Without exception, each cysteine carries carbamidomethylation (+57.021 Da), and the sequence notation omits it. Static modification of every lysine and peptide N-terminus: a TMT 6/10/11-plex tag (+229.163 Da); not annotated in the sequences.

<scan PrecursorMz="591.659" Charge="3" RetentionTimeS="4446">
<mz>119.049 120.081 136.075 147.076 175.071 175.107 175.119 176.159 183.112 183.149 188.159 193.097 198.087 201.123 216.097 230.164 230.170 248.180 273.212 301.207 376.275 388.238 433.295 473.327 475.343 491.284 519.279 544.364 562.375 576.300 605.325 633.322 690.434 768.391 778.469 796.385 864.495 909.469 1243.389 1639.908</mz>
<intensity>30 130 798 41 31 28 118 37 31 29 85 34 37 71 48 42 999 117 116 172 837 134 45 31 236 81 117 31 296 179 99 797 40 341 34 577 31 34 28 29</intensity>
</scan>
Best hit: ASMGGYISSQSVK
Estimated confidence: confident, 99%
Modifications: only the fixed ones
Elemental formula: C71[13C]8H131N17[15N]2O24S
Matched intensity: 88%
Bonds covered: 11 of 12
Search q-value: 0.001
Measured neutral mass: 1771.955 Da
Stretches of unproven order: none
Annotated peaks:
y1 +K: 376.275
y2 +V: 475.343
y3 +S: 562.375
y4 +Q: 690.434
y6 +SS: 864.495
b1 +A: 301.207
b2 +S: 388.238
b3 +M: 519.279
b4 +G: 576.300
b5 +G: 633.322
b6 +Y: 796.385
b7 +I: 909.469
y3-18: 544.364
a1: 273.212
a3: 491.284
a5: 605.325
a6: 768.391
int(SS-28): 147.076
int(SS): 175.071
int(IS-18): 183.112
int(SQ-18): 198.087
int(IS): 201.123
int(SQ): 216.097
imm Y: 136.075
whole tag: 230.170

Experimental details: Enzymatic digestion was performed using trypsin. Peptides were fragmented with HCD and the spectra were recorded on Q Exactive.